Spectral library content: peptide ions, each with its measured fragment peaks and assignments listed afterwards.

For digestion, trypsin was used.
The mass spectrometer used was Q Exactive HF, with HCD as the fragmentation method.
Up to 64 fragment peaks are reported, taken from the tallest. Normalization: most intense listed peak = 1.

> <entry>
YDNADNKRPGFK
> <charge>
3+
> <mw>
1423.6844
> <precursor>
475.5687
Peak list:
[120.081,0.020] = imm(F),
[129.102,0.271] = y1-H2O,
[129.114,0.011] = imm(R),
[130.065,0.018],
[130.086,0.092] = y1-NH3,
[132.081,0.023],
[136.076,1.000] = imm(Y),
[141.066,0.012],
[147.044,0.043],
[147.113,0.100] = y1,
[155.082,0.011] = int. PG,
[158.092,0.035] = int. NA-CO,
[159.091,0.053],
[170.060,0.024],
[185.055,0.021],
[186.088,0.021] = int. NA,
[207.115,0.019],
[212.067,0.014],
[223.155,0.010],
[228.637,0.013],
[230.077,0.049] = int. DN,
[233.092,0.048],
[235.119,0.015],
[251.102,0.053] = a2,
[251.151,0.015],
[275.208,0.017],
[279.097,0.040] = b2,
[294.182,0.010] = y2,
[301.119,0.015],
[448.256,0.047] = y4,
[604.359,0.027] = y5,
[732.447,0.017] = y6,
[846.497,0.022] = y7,
[961.520,0.025] = y8
Match confidence: almost certain, 99%